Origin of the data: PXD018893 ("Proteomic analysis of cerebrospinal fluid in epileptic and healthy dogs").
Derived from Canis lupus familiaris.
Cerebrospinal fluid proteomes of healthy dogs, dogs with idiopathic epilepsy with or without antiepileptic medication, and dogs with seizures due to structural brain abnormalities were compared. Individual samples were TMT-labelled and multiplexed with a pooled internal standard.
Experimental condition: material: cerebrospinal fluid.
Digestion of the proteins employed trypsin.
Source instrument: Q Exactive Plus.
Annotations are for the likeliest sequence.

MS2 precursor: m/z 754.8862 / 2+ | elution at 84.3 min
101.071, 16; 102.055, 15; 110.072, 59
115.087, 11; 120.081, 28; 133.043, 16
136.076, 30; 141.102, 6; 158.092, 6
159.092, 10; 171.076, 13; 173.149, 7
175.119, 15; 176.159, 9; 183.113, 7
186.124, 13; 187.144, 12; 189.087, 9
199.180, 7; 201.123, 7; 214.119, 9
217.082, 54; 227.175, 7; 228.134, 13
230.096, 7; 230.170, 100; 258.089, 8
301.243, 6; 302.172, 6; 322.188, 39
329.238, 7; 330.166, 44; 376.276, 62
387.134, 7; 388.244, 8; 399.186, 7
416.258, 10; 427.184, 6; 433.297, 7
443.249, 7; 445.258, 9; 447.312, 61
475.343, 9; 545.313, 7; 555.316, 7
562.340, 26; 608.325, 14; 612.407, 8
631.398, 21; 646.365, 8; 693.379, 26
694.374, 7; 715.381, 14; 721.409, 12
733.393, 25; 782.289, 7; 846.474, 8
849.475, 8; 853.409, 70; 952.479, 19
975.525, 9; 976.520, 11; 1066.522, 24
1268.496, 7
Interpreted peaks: 230.170 cleaved tag | 853.409 y5 | 376.276 y1 | 447.312 y2 | 217.082 b2 | 330.166 b3 | 693.379 y4 | 562.340 y3 | 1066.522 y7 | 952.479 y6 | 133.043 imm(C(cam)) | 189.087 a2 | 545.313 y3-NH3 | 443.249 b4 | 302.172 a3
Sequence: TDLLNVC[+57.0215]MDAK[+229.1629] [firm]
Mods: carbamidomethylation on C7 and a TMT 6/10/11-plex tag on K11
Calculated mass: 1507.7577 Da
Intensity explained: 47%
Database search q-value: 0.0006
Observed mass: 1507.758 Da
Residues the ladder does not order: T1-D2